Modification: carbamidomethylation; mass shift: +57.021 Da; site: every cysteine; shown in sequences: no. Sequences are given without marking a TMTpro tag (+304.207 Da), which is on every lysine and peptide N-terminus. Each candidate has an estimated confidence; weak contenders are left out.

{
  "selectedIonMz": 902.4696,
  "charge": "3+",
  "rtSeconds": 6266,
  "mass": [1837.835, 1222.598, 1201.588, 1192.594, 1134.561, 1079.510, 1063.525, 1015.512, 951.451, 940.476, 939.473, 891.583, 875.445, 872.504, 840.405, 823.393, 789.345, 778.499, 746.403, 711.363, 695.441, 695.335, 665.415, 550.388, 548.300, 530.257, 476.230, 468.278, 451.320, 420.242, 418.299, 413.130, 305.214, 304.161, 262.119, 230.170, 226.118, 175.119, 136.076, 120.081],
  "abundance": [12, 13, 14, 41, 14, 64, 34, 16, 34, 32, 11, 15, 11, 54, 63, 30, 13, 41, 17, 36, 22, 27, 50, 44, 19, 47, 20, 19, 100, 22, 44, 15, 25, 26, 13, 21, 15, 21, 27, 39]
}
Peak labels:
mz,ion
136.076,imm. Y
305.214,cleaved tag
420.242,b1
451.320,y1
548.300,b2
550.388,y2
665.415,y3
695.335,b3
778.499,y4
823.393,b4
891.583,y5
951.451,b5
1015.512,b6-CH4SO
1079.510,b6
1192.594,b7
Proposed peptide: DQM(+15.99)QQQLSDYEQLLDVK, 99%
Modifications: oxidation on M3 | Elemental formula: C104[13C]14H191N25[15N]4O40S | Calculated monoisotopic mass: 2704.3875 Da | Matched intensity: 47% | Bonds covered: 12 of 16 | Protein's organism: Mus musculus | Order not fixed by the main ion series: S8-Q12

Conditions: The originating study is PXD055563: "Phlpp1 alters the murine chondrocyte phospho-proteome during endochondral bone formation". Sample from Mus musculus. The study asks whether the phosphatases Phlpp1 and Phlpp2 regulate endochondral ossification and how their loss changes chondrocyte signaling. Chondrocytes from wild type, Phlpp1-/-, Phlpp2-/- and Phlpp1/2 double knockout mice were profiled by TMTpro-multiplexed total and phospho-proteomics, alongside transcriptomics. Sample details: material: chondrocytes; extract: phosphopeptide enriched (Fe-NTA); fraction: 09. Digestion of the proteins employed trypsin. Analysis was carried out on Orbitrap Fusion Lumos.